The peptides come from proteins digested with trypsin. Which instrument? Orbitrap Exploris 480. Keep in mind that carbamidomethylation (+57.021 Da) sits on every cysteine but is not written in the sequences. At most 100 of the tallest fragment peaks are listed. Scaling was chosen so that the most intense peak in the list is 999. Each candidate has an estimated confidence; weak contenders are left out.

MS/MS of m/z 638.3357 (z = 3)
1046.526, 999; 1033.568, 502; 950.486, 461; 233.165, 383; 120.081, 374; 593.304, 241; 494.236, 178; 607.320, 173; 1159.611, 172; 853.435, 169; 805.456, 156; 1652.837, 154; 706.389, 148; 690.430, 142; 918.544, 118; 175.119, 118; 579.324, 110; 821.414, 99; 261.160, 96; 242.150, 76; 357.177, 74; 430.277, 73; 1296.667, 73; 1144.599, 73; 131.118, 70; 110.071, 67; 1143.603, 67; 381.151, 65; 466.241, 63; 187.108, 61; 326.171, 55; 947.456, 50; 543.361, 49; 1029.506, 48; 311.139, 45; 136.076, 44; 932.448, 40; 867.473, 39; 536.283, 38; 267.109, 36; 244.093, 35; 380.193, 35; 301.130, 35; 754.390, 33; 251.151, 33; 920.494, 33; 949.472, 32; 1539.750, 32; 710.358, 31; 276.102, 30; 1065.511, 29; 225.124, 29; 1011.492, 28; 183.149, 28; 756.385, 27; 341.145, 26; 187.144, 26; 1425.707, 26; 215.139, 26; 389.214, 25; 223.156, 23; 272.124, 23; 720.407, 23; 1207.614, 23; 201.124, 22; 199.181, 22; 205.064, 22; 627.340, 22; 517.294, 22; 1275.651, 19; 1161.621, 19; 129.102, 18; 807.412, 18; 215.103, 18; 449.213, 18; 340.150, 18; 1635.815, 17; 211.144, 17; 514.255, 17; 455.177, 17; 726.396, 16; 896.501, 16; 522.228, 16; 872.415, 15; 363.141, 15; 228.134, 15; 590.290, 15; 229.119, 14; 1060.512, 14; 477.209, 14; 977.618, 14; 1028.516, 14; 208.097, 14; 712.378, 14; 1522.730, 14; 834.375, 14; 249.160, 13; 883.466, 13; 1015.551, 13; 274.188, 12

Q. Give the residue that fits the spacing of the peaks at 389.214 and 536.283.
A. A difference of 147.069 is observed; it matches phenylalanine (F), residue mass 147.068.

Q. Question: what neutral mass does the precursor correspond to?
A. It comes to 1911.985 Da, via (m/z − 1.00728) × 3.

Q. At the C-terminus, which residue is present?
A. It is arginine (R).

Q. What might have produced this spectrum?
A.
1. FILNEHLPQDLGFVDR (99%)

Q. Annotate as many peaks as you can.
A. 1046.526 y9+; 233.165 a2+; 120.081 Imm-F; 593.304 y5+; 494.236 int. LNEH; 1159.611 y10+; 1652.837 y14+; 706.389 y6+; 175.119 y1+; 821.414 y7+; 261.160 b2+; 1296.667 y11+; 110.071 Imm-H; 381.151 int. NEH; 187.108 int. VD-CO; 1029.506 y9-NH3+; 932.448 y8-NH3+; 867.473 b7+; 536.283 y4+; 267.109 int. EH; 244.093 int. NE; 380.193 int. EHL; 754.390 b6+; 251.151 int. HL; 949.472 y8+; 1539.750 y13+; 183.149 int. LP-CO; 341.145 int. PQD; 1425.707 y12+; 389.214 y3+; 223.156 int. HL-CO; 1207.614 b10+; 201.124 int. DL-CO; 215.103 int. VD; 1635.815 y14-NH3+; 211.144 int. LP; 726.396 a6+; 363.141 int. NEH-H2O; 228.134 int. LN; 229.119 int. DL; 1028.516 y9-H2O+; 1522.730 y13-NH3+; 883.466 y15++
Probable co-eluting peptide: LQDLDFIGVVR/2 at m/z 637.86, with 242.150 b2+; 274.188 y2+; 357.177 b3+; 430.277 y4+; 543.361 y5+; 690.430 y6+; 805.456 y7+; 918.544 y8+; 1033.568 y9+; 1161.621 y10+